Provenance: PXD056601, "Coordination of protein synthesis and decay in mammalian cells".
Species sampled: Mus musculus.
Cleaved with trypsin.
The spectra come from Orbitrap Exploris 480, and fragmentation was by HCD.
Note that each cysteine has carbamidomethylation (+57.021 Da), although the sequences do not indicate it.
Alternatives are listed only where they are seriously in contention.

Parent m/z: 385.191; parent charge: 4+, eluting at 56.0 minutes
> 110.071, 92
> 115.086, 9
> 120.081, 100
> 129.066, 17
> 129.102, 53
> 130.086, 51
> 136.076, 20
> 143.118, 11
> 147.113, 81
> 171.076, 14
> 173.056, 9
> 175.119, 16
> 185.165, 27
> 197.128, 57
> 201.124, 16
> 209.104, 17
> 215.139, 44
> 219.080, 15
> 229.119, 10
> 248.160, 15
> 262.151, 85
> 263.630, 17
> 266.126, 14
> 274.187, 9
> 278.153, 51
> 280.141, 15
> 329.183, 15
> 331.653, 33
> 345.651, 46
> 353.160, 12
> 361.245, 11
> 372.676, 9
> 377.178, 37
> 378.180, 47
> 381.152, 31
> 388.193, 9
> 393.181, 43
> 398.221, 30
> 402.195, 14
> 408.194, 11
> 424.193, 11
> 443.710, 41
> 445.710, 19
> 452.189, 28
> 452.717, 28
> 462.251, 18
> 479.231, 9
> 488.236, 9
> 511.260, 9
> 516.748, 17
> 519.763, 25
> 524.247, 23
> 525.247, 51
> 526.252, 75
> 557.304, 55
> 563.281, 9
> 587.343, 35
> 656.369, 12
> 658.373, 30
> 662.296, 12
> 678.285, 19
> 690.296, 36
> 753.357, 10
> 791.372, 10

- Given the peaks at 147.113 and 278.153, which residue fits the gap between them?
  The step is 131.040; methionine (M) has residue mass 131.040 and matches it.

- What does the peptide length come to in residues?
  Length: 15 residues.

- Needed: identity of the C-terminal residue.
  Lysine (K).

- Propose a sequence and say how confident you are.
  AAHSEGHITAGLDMK
Reliability: almost certain
Alternatives: none close

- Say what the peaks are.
  110.071  imm(H)
115.086  a2
129.102  y1-H2O
130.086  y1-NH3
147.113  y1
278.153  y2
280.141  b3
345.651  b7^2
393.181  y3
402.195  b8^2
443.710  b9-H2O^2
452.717  b9^2
479.231  b10-H2O^2
488.236  b10^2
516.748  b11^2
563.281  y5
662.296  a7
690.296  b7
Probably co-isolated: LDGAHAPELTK, charge 3, m/z 384.54; its peaks: b2 229.119, y2 248.160, y3 361.245, y5 587.343, y6 658.373, b8 791.372